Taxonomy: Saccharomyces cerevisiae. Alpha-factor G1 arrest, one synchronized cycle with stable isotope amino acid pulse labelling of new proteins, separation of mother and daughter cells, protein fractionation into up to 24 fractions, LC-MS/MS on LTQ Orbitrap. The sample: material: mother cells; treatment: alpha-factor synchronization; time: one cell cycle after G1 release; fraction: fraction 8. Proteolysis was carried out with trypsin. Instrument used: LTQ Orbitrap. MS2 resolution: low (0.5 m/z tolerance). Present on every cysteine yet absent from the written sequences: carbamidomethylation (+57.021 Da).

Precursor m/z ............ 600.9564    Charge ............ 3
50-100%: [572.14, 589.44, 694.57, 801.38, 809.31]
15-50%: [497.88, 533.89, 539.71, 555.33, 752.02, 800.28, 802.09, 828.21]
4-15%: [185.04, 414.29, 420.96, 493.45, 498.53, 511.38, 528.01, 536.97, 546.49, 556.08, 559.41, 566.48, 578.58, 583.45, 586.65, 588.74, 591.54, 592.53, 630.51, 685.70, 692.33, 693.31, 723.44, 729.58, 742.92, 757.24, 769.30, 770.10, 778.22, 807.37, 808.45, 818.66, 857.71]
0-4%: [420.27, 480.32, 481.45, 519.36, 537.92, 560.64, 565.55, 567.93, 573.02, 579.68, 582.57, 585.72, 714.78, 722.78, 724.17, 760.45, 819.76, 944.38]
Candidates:
* SPNDYDDHQVLHQVK(+6.02), very strong
Monoisotopic mass: 1799.8534 Da
Error: -3.3 ppm
Matched intensity: 50%
Cleavages seen: 9 of 14
Measured neutral mass: 1799.847 Da
Order taken from the database: Y5-D6, L11-K15
Peak identities:
572.14	y14+++
809.31	y13++
694.57	y11++
752.02	y12++
497.88	y8++
555.33	y9++
539.71	y13+++
729.58	y6
630.51	y5
536.97	b9++
692.33	b6
546.49	y9-H2O++
528.01	b9-H2O++
414.29	b4
807.37	b7
693.31	b6 M+1
944.38	b8